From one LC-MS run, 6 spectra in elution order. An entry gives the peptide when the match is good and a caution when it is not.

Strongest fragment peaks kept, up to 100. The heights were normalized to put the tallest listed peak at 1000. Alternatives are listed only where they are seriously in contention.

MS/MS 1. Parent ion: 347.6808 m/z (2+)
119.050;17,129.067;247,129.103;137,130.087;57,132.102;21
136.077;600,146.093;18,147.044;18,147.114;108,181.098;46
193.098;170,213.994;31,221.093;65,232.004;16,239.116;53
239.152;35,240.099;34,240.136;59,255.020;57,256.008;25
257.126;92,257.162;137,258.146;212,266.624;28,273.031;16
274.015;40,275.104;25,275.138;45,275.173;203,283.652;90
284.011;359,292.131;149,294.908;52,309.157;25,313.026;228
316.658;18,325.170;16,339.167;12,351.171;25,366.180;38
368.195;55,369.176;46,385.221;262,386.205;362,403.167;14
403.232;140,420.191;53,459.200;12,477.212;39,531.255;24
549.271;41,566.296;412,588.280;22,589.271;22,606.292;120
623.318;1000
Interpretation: AGYQQK, 0.99
Bond coverage: 5 of 5
Assignments: b2 (129.067); y1-18 (129.103); y1-17 (130.087); Imm-Y (136.077); y1 (147.114); internal GY-28 (193.098); internal GY (221.093); internal QQ (257.126); y2-18 (257.162); y2-17 (258.146); y4-17^2 (275.138); y2 (275.173); y4^2 (283.652); b3 (292.131); prec-17^2 (339.167); y3-18 (385.221); y3-17 (386.205); b4-17 (403.167); y3 (403.232); b4 (420.191); internal GYQQ (477.212); y4-17 (549.271); y4 (566.296); y5-17 (606.292); y5 (623.318)

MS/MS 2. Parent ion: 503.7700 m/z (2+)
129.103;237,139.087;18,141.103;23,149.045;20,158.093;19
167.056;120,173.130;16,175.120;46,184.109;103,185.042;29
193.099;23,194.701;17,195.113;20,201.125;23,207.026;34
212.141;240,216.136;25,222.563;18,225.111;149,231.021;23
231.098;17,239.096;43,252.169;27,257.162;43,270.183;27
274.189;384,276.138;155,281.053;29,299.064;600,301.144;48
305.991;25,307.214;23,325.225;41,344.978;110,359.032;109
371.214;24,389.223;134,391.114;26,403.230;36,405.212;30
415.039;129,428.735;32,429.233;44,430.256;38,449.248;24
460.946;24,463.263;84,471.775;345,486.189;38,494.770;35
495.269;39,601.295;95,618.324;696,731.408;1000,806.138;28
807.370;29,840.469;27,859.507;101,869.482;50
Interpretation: M(+15.99)KLNTEVR, 0.90
Bond coverage: 6 of 7
Assignments: y1-17 (158.093); y1 (175.120); b2-64 (212.141); internal TE (231.098); y2-17 (257.162); y2 (274.189); b2 (276.138); b3-64 (325.225); b3-18 (371.214); b3 (389.223); y3 (403.230); y7^2 (430.256); prec-64^2 (471.775); prec-18^2 (494.770); prec-18^2+i (495.269); y5-17 (601.295); y5 (618.324); y6 (731.408); y7 (859.507)

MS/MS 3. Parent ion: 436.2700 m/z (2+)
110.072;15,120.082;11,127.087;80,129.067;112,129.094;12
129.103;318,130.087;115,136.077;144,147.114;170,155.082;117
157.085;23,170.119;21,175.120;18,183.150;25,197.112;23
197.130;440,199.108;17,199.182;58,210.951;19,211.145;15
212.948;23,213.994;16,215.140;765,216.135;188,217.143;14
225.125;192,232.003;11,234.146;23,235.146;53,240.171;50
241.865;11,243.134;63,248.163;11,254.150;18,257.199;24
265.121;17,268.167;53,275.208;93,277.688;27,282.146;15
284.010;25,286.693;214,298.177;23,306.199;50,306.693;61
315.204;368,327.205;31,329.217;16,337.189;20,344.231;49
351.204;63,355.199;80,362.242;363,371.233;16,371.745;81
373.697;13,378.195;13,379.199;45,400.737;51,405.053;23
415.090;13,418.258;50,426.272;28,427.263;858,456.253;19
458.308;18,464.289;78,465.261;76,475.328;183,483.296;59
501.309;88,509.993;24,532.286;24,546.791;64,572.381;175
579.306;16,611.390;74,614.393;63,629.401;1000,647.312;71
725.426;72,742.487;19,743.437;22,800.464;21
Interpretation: EIGPLSKK, 0.99
Bond coverage: 7 of 7
Assignments: internal GP-28 (127.087); y1-18 (129.103); y1-17 (130.087); y1 (147.114); internal GP (155.082); internal PL-28 (183.150); internal PL (211.145); a2 (215.140); internal SK (216.135); b2-18 (225.125); b2 (243.134); y2-18 (257.199); internal IGP (268.167); y2 (275.208); y5-18^2 (277.688); b3-18 (282.146); y5^2 (286.693); internal PLS (298.177); y6-18^2 (306.199); y6-17^2 (306.693); y6^2 (315.204); internal LSK (329.217); y3-18 (344.231); internal GPLS (355.199); y3 (362.242); y7^2 (371.745); b4-18 (379.199); internal PLSK (426.272); prec-18^2 (427.263); y4 (475.328); y5 (572.381); y6-18 (611.390); y6 (629.401); b7 (725.426); y7 (742.487)

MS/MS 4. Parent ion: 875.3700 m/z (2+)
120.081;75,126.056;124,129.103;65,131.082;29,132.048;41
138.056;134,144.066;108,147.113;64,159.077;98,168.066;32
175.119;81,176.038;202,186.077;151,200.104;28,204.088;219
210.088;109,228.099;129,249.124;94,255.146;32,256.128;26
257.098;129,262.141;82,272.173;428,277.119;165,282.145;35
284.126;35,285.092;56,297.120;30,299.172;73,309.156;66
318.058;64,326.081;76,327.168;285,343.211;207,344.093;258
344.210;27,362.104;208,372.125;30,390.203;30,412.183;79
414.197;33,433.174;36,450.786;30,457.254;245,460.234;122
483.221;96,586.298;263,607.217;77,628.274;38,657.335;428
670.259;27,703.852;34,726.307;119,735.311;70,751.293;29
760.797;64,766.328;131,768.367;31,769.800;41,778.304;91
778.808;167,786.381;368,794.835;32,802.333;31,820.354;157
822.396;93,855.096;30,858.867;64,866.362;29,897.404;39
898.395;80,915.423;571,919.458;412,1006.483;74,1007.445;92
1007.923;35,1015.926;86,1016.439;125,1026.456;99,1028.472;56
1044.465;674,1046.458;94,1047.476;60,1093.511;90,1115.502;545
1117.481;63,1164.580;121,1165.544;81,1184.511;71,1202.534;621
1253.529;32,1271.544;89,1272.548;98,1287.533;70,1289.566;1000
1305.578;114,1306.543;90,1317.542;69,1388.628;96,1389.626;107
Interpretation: (+43.01)-GTC(+57.02)VSSAEEEAENAPR, 0.90
Bond coverage: 13 of 15
Assignments: internal SA-28 (131.082); internal SA (159.077); y1 (175.119); y2-17 (255.146); y2 (272.173); y3 (343.211); internal ENAP (412.183); y4 (457.254); y5 (586.298); y6 (657.335); y14-17^2 (766.328); y7-18 (768.367); y7 (786.381); prec-18^2 (866.362); y8-18 (897.404); y8-17 (898.395); y8 (915.423); y9-18 (1026.456); y9 (1044.465); y10 (1115.502); y11 (1202.534); y12-18 (1271.544); y12-17 (1272.548); y12 (1289.566); y13 (1388.628); y13+i (1389.626)

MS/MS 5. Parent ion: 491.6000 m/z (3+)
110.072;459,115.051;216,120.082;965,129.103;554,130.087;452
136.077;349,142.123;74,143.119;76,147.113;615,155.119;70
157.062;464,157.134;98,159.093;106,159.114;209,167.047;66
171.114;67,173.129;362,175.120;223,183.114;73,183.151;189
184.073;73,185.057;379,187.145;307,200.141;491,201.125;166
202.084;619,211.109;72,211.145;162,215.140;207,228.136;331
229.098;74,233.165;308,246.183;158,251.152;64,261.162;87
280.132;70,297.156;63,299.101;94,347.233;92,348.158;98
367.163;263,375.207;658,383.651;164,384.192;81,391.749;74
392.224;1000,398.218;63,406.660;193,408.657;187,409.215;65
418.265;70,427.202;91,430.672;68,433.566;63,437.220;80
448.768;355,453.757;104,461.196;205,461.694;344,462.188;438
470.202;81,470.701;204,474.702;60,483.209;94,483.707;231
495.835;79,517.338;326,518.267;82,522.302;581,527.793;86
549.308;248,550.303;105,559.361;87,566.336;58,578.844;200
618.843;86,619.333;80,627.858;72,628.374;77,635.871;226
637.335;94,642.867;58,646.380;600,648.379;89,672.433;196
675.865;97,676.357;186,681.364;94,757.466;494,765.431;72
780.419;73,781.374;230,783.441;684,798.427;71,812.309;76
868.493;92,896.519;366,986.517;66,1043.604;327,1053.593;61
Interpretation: SNN(+0.98)IFLHEGLTVK, 0.65; SNNIFLHEGLTVK isolated at M+1, 0.30
The extra dalton could be deamidation or an isotope peak.
Assignments (top candidate): Imm-H (110.072); Imm-F (120.082); y1-18 (129.103); y1-17 (130.087); y1 (147.113); b2-18 (184.073); b2-17 (185.057); b2 (202.084); y2 (246.183); b3-18 (299.101); y3 (347.233); y7^2 (392.224); internal LHEG (437.220); y8^2 (448.768); y5 (517.338); y9^2 (522.302); y10^2 (578.844); y6-18 (628.374); y6 (646.380); y7-18 (765.431); y7 (783.441); y8 (896.519); y9 (1043.604)

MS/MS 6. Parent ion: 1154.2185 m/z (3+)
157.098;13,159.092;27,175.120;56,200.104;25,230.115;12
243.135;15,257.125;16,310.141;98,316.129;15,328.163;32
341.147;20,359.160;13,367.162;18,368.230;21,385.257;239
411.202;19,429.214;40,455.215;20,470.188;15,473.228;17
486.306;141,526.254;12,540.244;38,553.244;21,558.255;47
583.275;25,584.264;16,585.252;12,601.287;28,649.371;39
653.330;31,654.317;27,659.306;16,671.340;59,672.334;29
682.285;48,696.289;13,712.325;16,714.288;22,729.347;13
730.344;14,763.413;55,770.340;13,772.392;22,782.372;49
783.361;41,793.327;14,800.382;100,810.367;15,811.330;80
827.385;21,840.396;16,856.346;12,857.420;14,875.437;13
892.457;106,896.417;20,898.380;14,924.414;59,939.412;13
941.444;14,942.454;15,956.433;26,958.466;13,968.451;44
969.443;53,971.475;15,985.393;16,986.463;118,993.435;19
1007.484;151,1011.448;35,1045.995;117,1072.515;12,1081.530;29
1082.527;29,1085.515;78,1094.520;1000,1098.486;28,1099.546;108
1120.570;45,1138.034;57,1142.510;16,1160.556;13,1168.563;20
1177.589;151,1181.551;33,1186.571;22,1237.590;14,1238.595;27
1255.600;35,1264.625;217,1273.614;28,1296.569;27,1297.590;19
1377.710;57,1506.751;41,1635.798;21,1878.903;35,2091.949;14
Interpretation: AQQTELEWISSPPN(+0.98)GWEEISGLDENYTPIR, 0.99
Bond coverage: 25 of 29
Assignments: Imm-W (159.092); y1 (175.120); b2 (200.104); internal QT (230.115); internal EL (243.135); internal QQ (257.125); internal PPN(+0.98) (310.141); internal EW (316.129); b3 (328.163); internal QTE-18 (341.147); internal QTE (359.160); internal PPN(+0.98)G (367.162); y3-17 (368.230); y3 (385.257); b4-18 (411.202); b4 (429.214); internal TELE (473.228); y4 (486.306); b5-18 (540.244); internal PPN(+0.98)GW (553.244); b5 (558.255); y5 (649.371); b6-18 (653.330); b6-17 (654.317); b6 (671.340); internal PPN(+0.98)GWE (682.285); y6 (763.413); a7 (772.392); b7-18 (782.372); b7-17 (783.361); b7 (800.382); y7-17 (875.437); y7 (892.457); a8 (958.466); b8-18 (968.451); b8-17 (969.443); b8 (986.463); y8 (1007.484); y18^2 (1045.995); b9-18 (1081.530); b9-17 (1082.527); y19-18^2 (1085.515); y19^2 (1094.520); b9 (1099.546); y9 (1120.570); y20^2 (1138.034); y10-17 (1160.556); b10-18 (1168.563); y10 (1177.589); y21^2 (1181.551); b10 (1186.571); b11-18 (1255.600); y11 (1264.625); b11 (1273.614); y12 (1377.710); y13 (1506.751); y14 (1635.798); y16 (1878.903)

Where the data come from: Organism of origin: Homo sapiens. Peptides were generated by digestion with trypsin. Fragmented using HCD.